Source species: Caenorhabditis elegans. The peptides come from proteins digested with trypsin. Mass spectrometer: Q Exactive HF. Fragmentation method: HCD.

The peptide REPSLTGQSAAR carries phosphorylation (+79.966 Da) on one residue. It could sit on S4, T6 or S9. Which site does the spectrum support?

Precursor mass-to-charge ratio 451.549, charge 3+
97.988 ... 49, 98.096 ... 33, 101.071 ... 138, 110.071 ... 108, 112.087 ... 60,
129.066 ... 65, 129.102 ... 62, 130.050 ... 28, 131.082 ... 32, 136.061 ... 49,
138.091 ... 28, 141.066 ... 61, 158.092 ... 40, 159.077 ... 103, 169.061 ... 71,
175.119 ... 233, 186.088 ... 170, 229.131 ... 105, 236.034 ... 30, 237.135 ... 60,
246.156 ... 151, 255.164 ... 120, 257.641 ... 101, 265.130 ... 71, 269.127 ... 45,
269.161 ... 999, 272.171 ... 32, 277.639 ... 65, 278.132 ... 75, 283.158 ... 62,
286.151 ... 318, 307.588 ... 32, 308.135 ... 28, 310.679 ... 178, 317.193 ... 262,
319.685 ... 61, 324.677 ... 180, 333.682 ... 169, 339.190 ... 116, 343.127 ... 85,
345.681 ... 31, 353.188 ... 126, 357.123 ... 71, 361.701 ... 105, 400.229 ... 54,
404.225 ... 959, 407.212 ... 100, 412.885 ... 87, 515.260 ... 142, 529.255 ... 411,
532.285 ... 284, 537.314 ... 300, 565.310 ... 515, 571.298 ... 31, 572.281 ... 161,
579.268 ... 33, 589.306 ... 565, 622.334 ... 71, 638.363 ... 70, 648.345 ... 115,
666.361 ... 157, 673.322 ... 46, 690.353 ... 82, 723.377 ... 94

Answer: S4 (REPS(ph)LTGQSAAR). Ion(s) y7^2+ at 345.681 and y7 at 690.353: match for S4, no match for T6. The signal assigned to y4 at 404.225, y5 at 532.285 and y6 at 589.306 is compatible with S4 and not with S9.

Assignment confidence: high
Fragment ions:
mz,ion
404.225,y4
589.306,y6
565.310,b5-98
286.151,b2
532.285,y5
317.193,y3
175.119,y1
186.088,int GQ
333.682,b6-98^2+
572.281,y6-17
666.361,b6-98
246.156,y2
515.260,y5-17
101.071,immonium Q
229.131,y2-17
159.077,int TG
257.641,y5-18^2+
723.377,b7-98
690.353,y7
283.158,b5-98^2+
141.066,int TG-18
112.087,immonium R-17
673.322,y7-17
269.127,b2-17
158.092,y1-17
131.082,int TG-28
571.298,y6-18
345.681,y7^2+